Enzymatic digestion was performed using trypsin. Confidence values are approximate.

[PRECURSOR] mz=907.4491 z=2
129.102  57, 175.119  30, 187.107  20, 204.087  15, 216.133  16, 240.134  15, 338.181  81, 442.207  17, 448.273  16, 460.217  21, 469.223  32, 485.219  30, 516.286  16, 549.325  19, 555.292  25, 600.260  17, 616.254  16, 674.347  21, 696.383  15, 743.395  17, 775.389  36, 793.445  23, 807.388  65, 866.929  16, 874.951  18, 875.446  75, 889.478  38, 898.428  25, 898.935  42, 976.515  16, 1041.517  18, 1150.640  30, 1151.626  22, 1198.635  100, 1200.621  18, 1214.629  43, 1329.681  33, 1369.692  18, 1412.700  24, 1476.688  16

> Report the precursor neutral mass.
The neutral mass is 1812.884 Da, from (m/z − 1.00728) × 2.

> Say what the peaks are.
- 175.119: y1+
- 516.286: y4+
- 1198.635: y10+
- 1329.681: y11+
- 1476.688: y12+
- 807.388: y13++
- 338.181: b3+
- 485.219: b4+
- 616.254: b5+
- 600.260: b10++
- 775.389: y13-CH4SO++
- 875.446: precursor-CH4SO++
- 898.428: precursor-H2O++
- 898.935: precursor-NH3++

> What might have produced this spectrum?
{"TVHM(ox)MPMQVQVQVNR": "85%", "TVHMM(ox)PMQVQVQVNR": "10%"}

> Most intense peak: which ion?
The peak at m/z 1198.635 is the ion y10+, which here means the last 10 residues (PMQVQVQVNR), charge 1+.

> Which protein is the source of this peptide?
Mucin-2 (MUC2, Q02817, Homo sapiens), residues 4662 to 4676.

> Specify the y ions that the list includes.
y1, y4, y10, y11, y12 and y13.

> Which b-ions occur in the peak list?
b3, b4, b5 and b10.